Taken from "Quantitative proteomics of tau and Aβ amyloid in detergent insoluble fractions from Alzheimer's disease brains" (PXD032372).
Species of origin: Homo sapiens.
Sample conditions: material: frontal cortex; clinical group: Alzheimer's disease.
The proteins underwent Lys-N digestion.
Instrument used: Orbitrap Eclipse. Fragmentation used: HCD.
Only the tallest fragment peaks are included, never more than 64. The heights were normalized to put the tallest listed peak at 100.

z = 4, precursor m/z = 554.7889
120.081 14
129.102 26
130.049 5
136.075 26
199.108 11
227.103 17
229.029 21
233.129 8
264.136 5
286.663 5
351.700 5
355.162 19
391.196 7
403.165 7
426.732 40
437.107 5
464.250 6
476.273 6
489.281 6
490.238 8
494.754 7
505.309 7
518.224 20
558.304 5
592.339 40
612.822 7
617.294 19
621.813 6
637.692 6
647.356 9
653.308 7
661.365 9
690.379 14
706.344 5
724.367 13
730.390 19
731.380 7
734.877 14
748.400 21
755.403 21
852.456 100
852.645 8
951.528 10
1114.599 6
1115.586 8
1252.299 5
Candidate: KFNVTGTPEQYVPYSTTRK 0.99
Chemical formula: C100H154N26O31
Calculated monoisotopic mass: 2215.1273 Da
Error: -0.4 ppm
Explained intensity: 74%
From protein: NADH dehydrogenase [ubiquinone] 1 alpha subcomplex subunit 12 (NDUFA12, Q9UI09)
Protein's organism: Homo sapiens
Measured neutral mass: 2215.126 Da
Residues the ladder does not order: K1-V4, T5-G6, P8-Q10, T16-K19
Ions assigned:
120.081 14 F immonium
129.102 26 y1-H2O
130.049 5 n/a
136.075 26 Y immonium
199.108 11 int. TP
227.103 17 int. PE
229.029 21 n/a
233.129 8 n/a
264.136 5 n/a
286.663 5 b5-H2O²⁺
351.700 5 n/a
355.162 19 int. PEQ
391.196 7 int. QYV
403.165 7 n/a
426.732 40 y7²⁺
437.107 5 n/a
464.250 6 n/a
476.273 6 y8²⁺
489.281 6 b4
490.238 8 n/a
494.754 7 n/a
505.309 7 y4
518.224 20 int. PEQY
558.304 5 n/a
592.339 40 y5
612.822 7 y10-H2O²⁺
617.294 19 int. PEQYV
621.813 6 n/a
637.692 6 n/a
647.356 9 b6
653.308 7 n/a
661.365 9 n/a
690.379 14 n/a
706.344 5 n/a
724.367 13 n/a
730.390 19 b7-H2O
731.380 7 b13²⁺
734.877 14 y12²⁺
748.400 21 b7
755.403 21 y6
852.456 100 y7
852.645 8 n/a
951.528 10 y8
1114.599 6 y9
1115.586 8 n/a
1252.299 5 n/a